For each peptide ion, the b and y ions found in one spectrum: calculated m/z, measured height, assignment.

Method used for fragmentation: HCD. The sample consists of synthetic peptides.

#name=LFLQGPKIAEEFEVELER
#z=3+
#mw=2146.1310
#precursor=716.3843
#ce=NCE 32
#|m/z|height|annotation
1|175.1190|21|y1
2|261.1598|89|b2
3|273.6477|1|y4(2+)
4|304.1616|14|y2
5|323.1819|4|y5(2+)
6|374.2438|16|b3
7|417.2456|40|y3
8|449.2815|1|b8(2+)
9|461.2375|6|y7(2+)
10|502.3024|8|b4
11|546.2882|71|y4
12|549.3213|3|b10(2+)
13|559.3239|3|b5
14|590.2800|1|y9(2+)
15|613.8426|10|b11(2+)
16|645.3566|100|y5
17|656.3766|1|b6
18|687.3768|3|b12(2+)
19|746.3881|2|y12(2+)
20|751.8981|3|b13(2+)
21|774.3992|79|y6
22|784.4716|5|b7
23|794.9145|11|y13(2+)
24|823.4252|30|y14(2+)
25|887.4545|13|y15(2+)
26|897.5557|9|b8
27|921.4677|45|y7
28|943.9965|59|y16(2+)
29|968.5928|9|b9
30|1017.5308|14|y17(2+)
31|1050.5103|20|y8
32|1097.6354|12|b10
33|1179.5529|12|y9
34|1226.6780|24|b11
35|1250.5900|20|y10
36|1363.6740|7|y11
37|1373.7463|4|b12
38|1502.7889|2|b13
//

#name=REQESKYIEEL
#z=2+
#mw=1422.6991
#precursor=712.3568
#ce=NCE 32
#|m/z|height|annotation
1|132.1019|39|y1
2|261.1445|16|y2
3|286.1510|7|b2
4|379.6932|6|b6(2+)
5|390.1871|21|y3
6|414.2096|11|b3
7|461.2249|61|b7(2+)
8|517.7669|50|b8(2+)
9|543.2521|50|b4
10|582.2882|61|b9(2+)
11|630.2842|52|b5
12|646.8095|80|b10(2+)
13|758.3792|100|b6
14|794.4294|3|y6
15|881.4615|4|y7
16|921.4424|79|b7
17|1034.5265|81|b8
18|1163.5691|37|b9
//

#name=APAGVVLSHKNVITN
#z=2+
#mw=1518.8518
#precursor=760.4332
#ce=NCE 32
#|m/z|height|annotation
1|133.0608|27|y1
2|169.0972|66|b2
3|234.1084|79|y2
4|240.1343|28|b3
5|297.1557|49|b4
6|347.1925|14|y3
7|396.2242|85|b5
8|446.2609|3|y4
9|480.7849|12|b10(2+)
10|495.2926|47|b6
11|513.2905|3|y9(2+)
12|537.8063|57|b11(2+)
13|562.8248|5|y10(2+)
14|587.3406|100|b12(2+)
15|608.3766|50|b7
16|640.8697|12|y12(2+)
17|643.8826|69|b13(2+)
18|676.3882|5|y13(2+)
19|688.3988|18|y6
20|694.4064|33|b14(2+)
21|695.4086|7|b8
22|724.9146|25|y14(2+)
23|825.4577|19|y7
24|832.4676|13|b9
25|912.4897|38|y8
26|960.5625|16|b10
27|1025.5739|34|y9
28|1074.6055|9|b11
29|1124.6422|45|y10
30|1173.6738|27|b12
31|1280.7321|9|y12
32|1286.7579|26|b13
33|1351.7692|17|y13
//

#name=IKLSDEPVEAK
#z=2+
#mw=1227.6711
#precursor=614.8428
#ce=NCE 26
#|m/z|height|annotation
1|147.1128|3|y1
2|218.1499|14|y2
3|242.1863|37|b2
4|347.1925|3|y3
5|355.2704|11|b3
6|442.3024|2|b4
7|494.2533|2|y9(2+)
8|543.3137|10|y5
9|557.3293|8|b5
10|558.3008|41|y10(2+)
11|672.3563|13|y6
12|686.3719|3|b6
13|787.3832|8|y7
14|874.4153|38|y8
15|882.4931|2|b8
16|987.4993|100|y9
17|1011.5357|10|b9
18|1082.5729|4|b10
19|1115.5942|2|y10
//

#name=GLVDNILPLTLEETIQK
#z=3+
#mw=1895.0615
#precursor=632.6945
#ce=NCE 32
#|m/z|height|annotation
1|147.1128|35|y1
2|171.1128|40|b2
3|270.1812|12|b3
4|275.1714|31|y2
5|385.2082|9|b4
6|388.2554|12|y3
7|430.7398|10|y7(2+)
8|489.3031|27|y4
9|499.2511|10|b5
10|586.3321|31|y10(2+)
11|612.3351|32|b6
12|618.3457|49|y5
13|642.8741|11|y11(2+)
14|725.4192|24|b7
15|747.3883|100|y6
16|860.4724|66|y7
17|935.5560|7|b9
18|961.5201|68|y8
19|1074.6041|21|y9
20|1171.6569|70|y10
21|1284.7410|11|y11
//

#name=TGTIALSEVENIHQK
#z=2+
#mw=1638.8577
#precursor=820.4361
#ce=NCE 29
#|m/z|height|annotation
1|147.1128|6|y1
2|260.1241|29|b3
3|275.1714|6|y2
4|373.2082|6|b4
5|412.2303|29|y3
6|444.2453|25|b5
7|525.3143|4|y4
8|634.3357|11|y11(2+)
9|639.3573|15|y5
10|690.8777|9|y12(2+)
11|768.3999|24|y6
12|867.4683|23|y7
13|996.5109|30|y8
14|1083.5430|100|y9
15|1196.6270|56|y10
16|1267.6641|50|y11
17|1493.7594|3|b14
//

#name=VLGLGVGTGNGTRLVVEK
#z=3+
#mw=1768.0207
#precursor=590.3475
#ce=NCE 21
#|m/z|height|annotation
1|147.1128|2|y1
2|213.1598|27|b2
3|270.1812|13|b3
4|383.2653|7|b4
5|440.2867|3|b5
6|536.8091|2|y10(2+)
7|539.3552|5|b6
8|587.3329|3|y11(2+)
9|615.8437|27|y12(2+)
10|648.3751|1|b14(2+)
11|665.3779|9|y13(2+)
12|693.8886|56|y14(2+)
13|750.4307|9|y15(2+)
14|778.9414|100|y16(2+)
15|835.4834|9|y17(2+)
//

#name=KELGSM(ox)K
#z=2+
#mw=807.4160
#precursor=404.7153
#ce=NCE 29
#|m/z|height|annotation
1|147.1128|64|y1
2|258.1448|18|b2
3|294.1482|20|y2
4|371.2289|14|b3
5|381.1802|12|y3
6|428.2504|3|b4
7|438.2017|55|y4
8|515.2824|25|b5
9|551.2858|100|y5
10|662.3178|34|b6
11|680.3284|93|y6
//

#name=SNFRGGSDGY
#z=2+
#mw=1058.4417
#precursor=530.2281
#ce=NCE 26
#|m/z|height|annotation
1|182.0812|84|y1
2|202.0822|40|b2
3|239.1026|65|y2
4|349.1506|4|b3
5|353.6670|1|b7(2+)
6|354.1296|8|y3
7|411.1805|6|b8(2+)
8|429.6907|2|y8(2+)
9|439.6912|14|b9(2+)
10|441.1616|4|y4
11|486.7121|4|y9(2+)
12|505.2518|18|b4
13|555.2045|7|y6
14|562.2732|4|b5
15|619.2947|12|b6
16|706.3267|21|b7
17|711.3057|15|y7
18|821.3536|74|b8
19|858.3741|48|y8
20|878.3751|100|b9
21|972.4170|3|y9
//

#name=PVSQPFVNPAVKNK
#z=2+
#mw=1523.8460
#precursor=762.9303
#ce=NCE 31
#|m/z|height|annotation
1|147.1128|3|y1
2|197.1284|33|b2
3|261.1557|15|y2
4|284.1605|18|b3
5|389.2507|17|y3
6|412.2191|29|b4
7|488.3191|6|y4
8|509.2718|2|b5
9|557.3244|25|y10(2+)
10|559.3562|1|y5
11|621.3537|2|y11(2+)
12|656.4090|24|y6
13|664.8697|14|y12(2+)
14|689.8775|2|b13(2+)
15|714.4039|3|y13(2+)
16|755.4086|6|b7
17|770.4519|18|y7
18|1016.5887|7|y9
19|1037.5415|3|b10
20|1113.6415|100|y10
21|1136.6099|4|b11
22|1241.7001|2|y11
23|1264.7048|1|b12
24|1328.7321|24|y12
25|1427.8005|2|y13
//

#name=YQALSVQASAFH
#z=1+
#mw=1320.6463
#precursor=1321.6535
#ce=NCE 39
#|m/z|height|annotation
1|156.0768|86|y1
2|292.1292|100|b2
3|303.1452|29|y2
4|363.1663|70|b3
5|374.1823|8|y3
6|461.2143|10|y4
7|476.2504|5|b4
8|532.2514|7|y5
9|563.2824|2|b5
10|660.3100|1|y6
11|662.3508|1|b6
12|759.3784|1|y7
//

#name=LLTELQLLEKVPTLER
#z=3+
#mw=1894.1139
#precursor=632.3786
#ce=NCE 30
#|m/z|height|annotation
1|175.1190|2|y1
2|227.1754|18|b2
3|308.1767|4|y5(2+)
4|328.2231|4|b3
5|421.7584|2|y7(2+)
6|486.2797|1|y8(2+)
7|518.2933|2|y4
8|599.3637|2|y10(2+)
9|615.3461|39|y5
10|663.3930|5|y11(2+)
11|698.4083|3|b6
12|714.4145|8|y6
13|719.9351|18|y12(2+)
14|784.4564|10|y13(2+)
15|811.4924|2|b7
16|834.9802|100|y14(2+)
17|842.5094|6|y7
18|891.5222|15|y15(2+)
19|924.5764|3|b8
20|971.5520|7|y8
21|1084.6361|6|y9
22|1197.7201|3|y10
//

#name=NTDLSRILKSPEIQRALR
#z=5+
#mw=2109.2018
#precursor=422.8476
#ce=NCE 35
#|m/z|height|annotation
1|175.1190|19|y1
2|215.1381|6|y5(3+)
3|216.0979|2|b2
4|258.1743|1|y4(2+)
5|288.2030|2|y2
6|322.2036|8|y5(2+)
7|328.1979|40|y8(3+)
8|359.2401|6|y3
9|378.7456|43|y6(2+)
10|399.9069|1|y10(3+)
11|437.6016|1|y11(3+)
12|443.2669|35|y7(2+)
13|475.2963|2|y12(3+)
14|491.7932|100|y8(2+)
15|521.3062|1|b9(2+)
16|535.3093|59|y9(2+)
17|556.3407|29|y14(3+)
18|594.0354|16|y15(3+)
19|599.3568|19|y10(2+)
20|608.3427|1|b16(3+)
21|632.3777|9|y16(3+)
22|655.8988|4|y11(2+)
23|756.4839|1|y6
//

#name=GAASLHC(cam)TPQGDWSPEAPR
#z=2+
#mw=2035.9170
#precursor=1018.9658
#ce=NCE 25
#|m/z|height|annotation
1|272.1717|27|y2
2|343.2088|17|y3
3|537.2780|37|b6
4|569.3042|39|y5
5|656.3362|21|y6
6|697.3086|38|b7
7|798.3563|66|b8
8|819.3599|100|y14(2+)
9|842.4155|63|y7
10|875.9019|23|y15(2+)
11|919.4180|21|y16(2+)
12|954.9365|19|y17(2+)
13|1014.4639|6|y9
14|1023.4677|8|b10
15|1195.5160|47|b12
16|1239.5753|100|y11
17|1340.6229|33|y12
18|1381.5953|6|b13
19|1468.6274|18|b14
20|1500.6536|34|y13
21|1637.7125|9|y14
//